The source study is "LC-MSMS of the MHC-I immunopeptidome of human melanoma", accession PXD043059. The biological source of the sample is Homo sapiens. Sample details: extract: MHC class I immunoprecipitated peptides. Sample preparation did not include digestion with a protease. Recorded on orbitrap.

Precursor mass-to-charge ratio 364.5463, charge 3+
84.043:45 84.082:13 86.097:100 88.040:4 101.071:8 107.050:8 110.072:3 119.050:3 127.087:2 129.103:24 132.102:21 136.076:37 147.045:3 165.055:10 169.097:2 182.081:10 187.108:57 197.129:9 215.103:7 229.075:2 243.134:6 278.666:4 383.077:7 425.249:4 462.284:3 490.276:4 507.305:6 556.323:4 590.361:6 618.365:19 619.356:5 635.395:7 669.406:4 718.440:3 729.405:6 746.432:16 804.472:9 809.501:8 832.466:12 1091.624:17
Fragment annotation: 86.097 [imm L/I], 187.108 [a2], 136.076 [imm Y], 132.102 [y1], 1091.624 [prec], 84.082 [imm K-NH3], 832.466 [b7], 804.472 [a7], 101.071 [imm Q], 215.103 [b2], 243.134 [y2-NH3], 669.406 [b6], 88.040 [a1], 278.666 [b5^2+], 490.276 [int(GRIY)], 556.323 [b5]
ID: DVKGRIYQL
Reliability: 98%
Theoretical neutral mass: 1090.6135 Da; Backbone bonds with an ion: 5 of 8; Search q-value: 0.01; Observed mass: 1090.617 Da; Order not shown by the fragments: D1-V2, K3-R5